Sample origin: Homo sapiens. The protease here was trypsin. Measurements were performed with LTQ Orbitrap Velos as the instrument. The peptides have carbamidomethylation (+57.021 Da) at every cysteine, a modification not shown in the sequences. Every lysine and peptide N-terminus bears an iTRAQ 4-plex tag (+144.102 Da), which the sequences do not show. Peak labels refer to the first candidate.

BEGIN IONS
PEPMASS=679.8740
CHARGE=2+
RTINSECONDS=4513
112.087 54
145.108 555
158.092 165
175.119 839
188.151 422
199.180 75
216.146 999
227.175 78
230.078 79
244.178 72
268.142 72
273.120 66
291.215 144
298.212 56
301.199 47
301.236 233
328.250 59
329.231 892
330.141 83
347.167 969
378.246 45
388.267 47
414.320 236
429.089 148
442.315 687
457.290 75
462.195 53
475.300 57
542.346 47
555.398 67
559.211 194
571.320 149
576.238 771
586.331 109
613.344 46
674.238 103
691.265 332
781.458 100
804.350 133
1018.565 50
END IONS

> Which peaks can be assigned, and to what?
  112.087 imm(R-17)
  145.108 cleaved tag
  158.092 y1-17
  175.119 y1
  188.151 a1
  199.180 internal-IL-28
  216.146 b1
  227.175 internal-IL
  230.078 internal-DN
  273.120 y2-17
  301.236 a2
  329.231 b2
  330.141 y3-17
  347.167 y3
  414.320 a3
  442.315 b3
  462.195 y4
  555.398 b4
  559.211 y5-17
  576.238 y5
  674.238 y6-17
  691.265 y6
  804.350 y7

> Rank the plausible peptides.
AILILDNDGDR, 99%